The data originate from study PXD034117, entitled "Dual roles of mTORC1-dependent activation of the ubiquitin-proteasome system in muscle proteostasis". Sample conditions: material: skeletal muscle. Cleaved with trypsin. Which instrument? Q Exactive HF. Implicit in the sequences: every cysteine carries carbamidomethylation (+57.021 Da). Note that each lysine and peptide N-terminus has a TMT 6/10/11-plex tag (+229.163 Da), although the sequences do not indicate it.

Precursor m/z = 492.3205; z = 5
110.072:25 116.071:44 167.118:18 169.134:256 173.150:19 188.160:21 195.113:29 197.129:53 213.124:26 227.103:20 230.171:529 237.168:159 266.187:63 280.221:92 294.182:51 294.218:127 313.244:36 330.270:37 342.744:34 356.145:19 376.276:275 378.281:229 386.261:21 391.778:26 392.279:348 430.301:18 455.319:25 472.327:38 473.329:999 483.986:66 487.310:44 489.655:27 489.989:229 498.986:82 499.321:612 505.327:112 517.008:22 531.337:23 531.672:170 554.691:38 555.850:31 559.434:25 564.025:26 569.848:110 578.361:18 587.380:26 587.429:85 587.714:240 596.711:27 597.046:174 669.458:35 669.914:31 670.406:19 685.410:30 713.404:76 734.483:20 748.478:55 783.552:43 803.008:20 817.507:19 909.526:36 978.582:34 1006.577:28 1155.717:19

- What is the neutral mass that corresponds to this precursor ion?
  Taking the proton mass 1.00728 off the m/z and then multiplying by 5 gives 2456.566 Da.

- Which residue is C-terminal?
  Lysine, symbol K.

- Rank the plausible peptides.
  KPVPEEKPPVPVPK (99%)

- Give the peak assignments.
  376.276 -> y1; 473.329 -> y2; 237.168 -> y2^2; 587.429 -> b1; 294.218 -> b1^2; 342.744 -> b2^2; 783.552 -> b3; 392.279 -> b3^2; 505.327 -> b5^2; 569.848 -> b6^2; 748.478 -> b7^2; 499.321 -> b7^3; 531.672 -> b8^3; 564.025 -> b9^3; 597.046 -> b10^3; 455.319 -> y2-H2O; 559.434 -> a1; 167.118 -> int(PP-CO); 169.134 -> int(PV-CO); 195.113 -> int(PP); 197.129 -> int(PV); 227.103 -> int(PE); 294.182 -> int(PVP); 356.145 -> int(PEE); 487.310 -> int(EK); 713.404 -> int(PEEK); 909.526 -> int(PVPEEK); 230.171 -> whole tag

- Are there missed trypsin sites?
  There are none.

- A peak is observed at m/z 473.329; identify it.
  You are looking at y2 at m/z 473.329, which corresponds to the last 2 residues (PK), charge 1+.

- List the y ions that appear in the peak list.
  y1 and y2.